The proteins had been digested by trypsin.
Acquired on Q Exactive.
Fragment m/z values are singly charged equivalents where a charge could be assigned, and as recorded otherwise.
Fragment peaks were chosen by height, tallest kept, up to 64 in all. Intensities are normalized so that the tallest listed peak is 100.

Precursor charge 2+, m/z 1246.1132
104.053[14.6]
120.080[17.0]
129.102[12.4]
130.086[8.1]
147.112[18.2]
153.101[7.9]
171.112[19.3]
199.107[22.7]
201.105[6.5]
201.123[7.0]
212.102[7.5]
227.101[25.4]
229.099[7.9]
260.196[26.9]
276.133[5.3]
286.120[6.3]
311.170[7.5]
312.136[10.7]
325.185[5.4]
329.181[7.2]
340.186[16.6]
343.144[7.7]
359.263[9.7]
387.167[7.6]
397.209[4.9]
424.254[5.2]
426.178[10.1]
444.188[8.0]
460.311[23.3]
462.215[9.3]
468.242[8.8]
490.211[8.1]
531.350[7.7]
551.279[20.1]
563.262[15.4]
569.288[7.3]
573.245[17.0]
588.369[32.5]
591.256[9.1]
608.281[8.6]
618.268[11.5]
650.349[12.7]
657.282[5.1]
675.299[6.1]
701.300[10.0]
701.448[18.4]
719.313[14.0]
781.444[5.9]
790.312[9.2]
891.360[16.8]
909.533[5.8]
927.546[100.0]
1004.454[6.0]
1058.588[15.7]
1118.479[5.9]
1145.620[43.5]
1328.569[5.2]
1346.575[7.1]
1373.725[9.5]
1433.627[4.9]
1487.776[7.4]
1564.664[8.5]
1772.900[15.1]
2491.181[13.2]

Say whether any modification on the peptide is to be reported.
No, there is none to report.

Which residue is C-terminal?
K = lysine.

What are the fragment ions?
147.11 [y1 +K] | 260.20 [y2 +I] | 359.26 [y3 +V] | 460.31 [y4 +T] | 531.35 [y5 +A] | 588.37 [y6 +G] | 701.45 [y7 +L] | 927.55 [y9 +PE] | 1058.59 [y10 +M] | 1145.62 [y11 +S] | 1373.73 [y13 +EV] | 1487.78 [y14 +N] | 1772.90 [y17 +GDL] | 199.11 [b2 +TP] | 387.17 [b4 +MG] | 444.19 [b5 +G] | 591.26 [b6 +F] | 719.31 [b7 +Q] | 891.36 [b9 +GD] | 1004.45 [b10 +L] | 1118.48 [b11 +N] | 1433.63 [b14 +EVS] | 1564.66 [b15 +M] | 129.10 [y1-H2O] | 130.09 [y1-NH3] | 909.53 [y9-H2O] | 312.14 [b3-H2O] | 426.18 [b5-H2O] | 573.25 [b6-H2O] | 701.30 [b7-H2O] | 171.11 [a2] | 563.26 [a6] | 201.11 [int(PM-CO)] | 201.12 [int(TV)] | 227.10 [int(PE)] | 229.10 [int(PM)] | 276.13 [int(FQ)] | 286.12 [int(PMG)] | 329.18 [int(GATV)] | 340.19 [int(PEL)] | 343.14 [int(PMGG)] | 397.21 [int(PELG)] | 468.24 [int(PELGA)] | 490.21 [int(PMGGF)] | 569.29 [int(PELGAT)] | 618.27 [int(PMGGFQ)] | 104.05 [Imm-M] | 120.08 [Imm-F]

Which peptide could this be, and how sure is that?
1. TPMGGFQGDLNEVSMPELGATVIK (0.99)

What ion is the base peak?
m/z 927.546 = y9; the last 9 residues (PELGATVIK), charge 1+.

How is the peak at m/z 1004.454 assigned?
m/z 1004.454, ion b10, the first 10 residues (TPMGGFQGDL), charge 1+.

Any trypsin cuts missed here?
Missed cleavages: none.